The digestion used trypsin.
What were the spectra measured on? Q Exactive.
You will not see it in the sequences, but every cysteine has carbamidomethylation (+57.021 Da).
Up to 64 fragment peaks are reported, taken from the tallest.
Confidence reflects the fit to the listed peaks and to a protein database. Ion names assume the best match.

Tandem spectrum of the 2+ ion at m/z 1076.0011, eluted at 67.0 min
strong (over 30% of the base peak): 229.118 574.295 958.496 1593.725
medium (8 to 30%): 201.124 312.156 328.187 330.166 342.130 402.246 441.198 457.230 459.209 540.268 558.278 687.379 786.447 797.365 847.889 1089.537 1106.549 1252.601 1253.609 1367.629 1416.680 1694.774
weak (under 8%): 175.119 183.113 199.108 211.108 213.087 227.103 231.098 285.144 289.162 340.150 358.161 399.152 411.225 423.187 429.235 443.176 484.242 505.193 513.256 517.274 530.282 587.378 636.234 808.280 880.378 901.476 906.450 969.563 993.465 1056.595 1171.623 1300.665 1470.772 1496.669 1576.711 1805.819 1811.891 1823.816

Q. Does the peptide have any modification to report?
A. Modifications to report: none.

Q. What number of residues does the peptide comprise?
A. The peptide has 19 residues.

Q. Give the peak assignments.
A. {"y14": 1593.73, "b2": 229.12, "y5": 574.30, "y9": 958.50, "y11 M+1": 1253.61, "y10": 1089.54, "VET internal": 330.17, "b3": 328.19, "y14++": 797.37, "y11": 1252.60, "y3": 402.25, "a2": 201.12, "y6": 687.38, "y7": 786.45, "y15": 1694.77, "VET-H2O internal": 312.16, "y12": 1367.63, "PED internal": 342.13, "b4": 457.23, "EVET internal": 459.21, "b5": 558.28, "b5-H2O": 540.27, "y15++": 847.89, "y16": 1823.82, "EVE internal": 358.16, "a4": 429.24, "y13": 1496.67, "PE internal": 227.10, "y8": 901.48, "ET-H2O internal": 213.09, "y2": 289.16, "PEDY internal": 505.19, "y1": 175.12, "ET internal": 231.10, "y4": 517.27, "y14-NH3": 1576.71, "a5": 530.28, "TP internal": 199.11, "EVE-H2O internal": 340.15, "TPED internal": 443.18, "b2-H2O": 211.11, "PEDYM internal": 636.23, "y16-H2O": 1805.82}

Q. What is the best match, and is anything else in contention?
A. VEVETPEDYMGDVIGDLNR, almost certain, 99%